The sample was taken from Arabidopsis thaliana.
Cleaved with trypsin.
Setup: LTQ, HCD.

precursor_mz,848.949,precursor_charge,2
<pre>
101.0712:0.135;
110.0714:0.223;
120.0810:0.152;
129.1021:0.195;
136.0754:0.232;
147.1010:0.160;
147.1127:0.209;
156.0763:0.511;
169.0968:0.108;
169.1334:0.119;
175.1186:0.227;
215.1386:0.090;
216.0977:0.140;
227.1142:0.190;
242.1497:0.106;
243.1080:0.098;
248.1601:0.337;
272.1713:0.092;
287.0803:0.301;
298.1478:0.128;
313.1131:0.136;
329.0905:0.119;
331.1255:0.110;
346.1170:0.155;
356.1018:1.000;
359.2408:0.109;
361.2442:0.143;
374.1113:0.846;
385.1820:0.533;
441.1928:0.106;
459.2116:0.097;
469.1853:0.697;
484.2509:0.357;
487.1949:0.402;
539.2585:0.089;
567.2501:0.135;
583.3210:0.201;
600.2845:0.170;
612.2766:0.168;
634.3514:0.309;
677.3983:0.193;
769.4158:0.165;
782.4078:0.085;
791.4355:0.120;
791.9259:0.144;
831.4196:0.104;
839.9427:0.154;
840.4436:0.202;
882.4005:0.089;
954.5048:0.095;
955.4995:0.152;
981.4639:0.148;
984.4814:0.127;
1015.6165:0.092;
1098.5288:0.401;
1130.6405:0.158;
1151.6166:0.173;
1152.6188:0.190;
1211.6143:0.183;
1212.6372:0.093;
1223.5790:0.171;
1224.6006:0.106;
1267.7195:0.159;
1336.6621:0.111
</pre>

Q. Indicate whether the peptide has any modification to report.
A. No, none.

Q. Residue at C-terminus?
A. It is lysine (K).

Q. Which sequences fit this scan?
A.
* DGTGVHDSIVNQLLTK, probability 99%

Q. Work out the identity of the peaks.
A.
ion	m/z
y1 +K	147.11
y2 +T	248.16
y3 +L	361.24
y9	1015.62
y10 +D	1130.64
y11 +H	1267.72
y11^2+	634.35
y15^2+	791.44
b4	331.13
b6 +VH	567.25
b9 +DSI	882.40
b10 +V	981.46
b12 +NQ	1223.58
b12^2+	612.28
b13 +L	1336.66
y1-H2O	129.10
b4-H2O	313.11
b11-H2O^2+	539.26
prec-H2O^2+	839.94
prec-NH3^2+	840.44
internal GTG	216.10
immonium Q	101.07
immonium H	110.07